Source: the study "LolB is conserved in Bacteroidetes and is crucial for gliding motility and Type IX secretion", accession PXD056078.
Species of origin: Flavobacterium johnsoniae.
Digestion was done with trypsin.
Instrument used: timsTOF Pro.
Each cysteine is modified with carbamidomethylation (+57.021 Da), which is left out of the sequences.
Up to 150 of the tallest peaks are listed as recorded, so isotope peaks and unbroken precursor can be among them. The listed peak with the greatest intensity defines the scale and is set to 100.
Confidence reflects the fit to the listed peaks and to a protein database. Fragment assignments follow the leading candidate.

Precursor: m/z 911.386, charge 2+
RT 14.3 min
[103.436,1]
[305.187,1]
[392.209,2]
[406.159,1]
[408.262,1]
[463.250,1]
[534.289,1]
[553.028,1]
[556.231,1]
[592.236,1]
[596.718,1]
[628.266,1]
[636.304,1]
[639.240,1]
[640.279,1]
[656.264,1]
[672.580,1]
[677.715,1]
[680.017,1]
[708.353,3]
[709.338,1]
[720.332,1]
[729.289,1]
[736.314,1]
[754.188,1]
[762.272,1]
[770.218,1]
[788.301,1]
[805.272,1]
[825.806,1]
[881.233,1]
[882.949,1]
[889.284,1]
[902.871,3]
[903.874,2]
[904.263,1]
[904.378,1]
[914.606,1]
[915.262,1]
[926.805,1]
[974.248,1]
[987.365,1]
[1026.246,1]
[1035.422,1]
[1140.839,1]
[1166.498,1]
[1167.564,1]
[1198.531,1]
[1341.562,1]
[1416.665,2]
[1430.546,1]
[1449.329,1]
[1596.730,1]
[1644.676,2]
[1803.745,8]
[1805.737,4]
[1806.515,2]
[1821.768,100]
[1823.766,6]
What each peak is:
* 305.19 = y3
* 392.21 = y4
* 463.25 = y5
* 534.29 = y6
* 628.27 = a5
* 639.24 = b5-NH3
* 656.26 = b5
* 902.87 = p-NH3 2+
* 1166.50 = y12
* 1430.55 = b13
* 1644.68 = y16-NH3
* 1821.77 = p
First choice: CPFHNGSMDNQAASGTK (0.90)
Modifications: only the fixed ones | Calculated mass: 1820.7570 Da | Bonds covered: 5 of 16 | From protein: Catalase-peroxidase (katG, A5FD11) | Residues: 11-27 | Residues whose order the peaks leave open: C1-N5, G6-Q11, G15-K17